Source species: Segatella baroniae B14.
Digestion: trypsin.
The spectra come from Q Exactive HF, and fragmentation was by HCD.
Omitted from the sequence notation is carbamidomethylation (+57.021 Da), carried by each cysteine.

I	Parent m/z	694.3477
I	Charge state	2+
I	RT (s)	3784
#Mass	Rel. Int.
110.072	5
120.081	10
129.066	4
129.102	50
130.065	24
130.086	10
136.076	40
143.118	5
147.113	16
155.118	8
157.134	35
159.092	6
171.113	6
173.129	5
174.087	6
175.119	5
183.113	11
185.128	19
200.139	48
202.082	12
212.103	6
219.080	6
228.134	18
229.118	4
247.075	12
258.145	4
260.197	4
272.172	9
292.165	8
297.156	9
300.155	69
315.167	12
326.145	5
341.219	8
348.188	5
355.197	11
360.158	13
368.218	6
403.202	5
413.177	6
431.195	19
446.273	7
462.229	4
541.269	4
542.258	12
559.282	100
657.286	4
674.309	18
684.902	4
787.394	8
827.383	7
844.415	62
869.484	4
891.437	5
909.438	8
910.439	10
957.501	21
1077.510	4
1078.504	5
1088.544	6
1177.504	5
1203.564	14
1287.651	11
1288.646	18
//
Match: AIDMLGLDPNNSK
ID confidence: very strong, 99%
PTMs: none | Molecular formula: C58H98N16O21S | Theoretical neutral mass: 1386.6813 Da | Precursor mass error: -0.3 ppm | Intensity explained: 63% | Bonds covered: 10 of 12 | Source protein: Acetate kinase (ackA, D8DU70) | Location: 191-203 | Protein's organism: Segatella baroniae | Neutral mass: 1386.681 Da
Peak labels:
| m/z | ion |
|---|---|
| 147.113 | y1 +K |
| 348.188 | y3 +NS |
| 462.229 | y4 +N |
| 559.282 | y5 +P |
| 674.309 | y6 +D |
| 787.394 | y7 +L |
| 844.415 | y8 +G |
| 957.501 | y9 +L |
| 1088.544 | y10 +M |
| 1203.564 | y11 +D |
| 185.128 | b2 +AI |
| 300.155 | b3 +D |
| 431.195 | b4 +M |
| 129.102 | y1-H2O |
| 130.086 | y1-NH3 |
| 541.269 | y5-H2O |
| 542.258 | y5-NH3 |
| 657.286 | y6-NH3 |
| 827.383 | y8-NH3 |
| 157.134 | a2 |
| 403.202 | a4 |
| 143.118 | internal-LG-CO |
| 171.113 | internal-LG |
| 174.087 | internal-NS-CO |
| 202.082 | internal-NS |
| 212.103 | internal-PN |
| 219.080 | internal-DM-CO |
| 229.118 | internal-ID |
| 247.075 | internal-DM |
| 326.145 | internal-PNN |
| 360.158 | internal-IDM |
| 413.177 | internal-PNNS |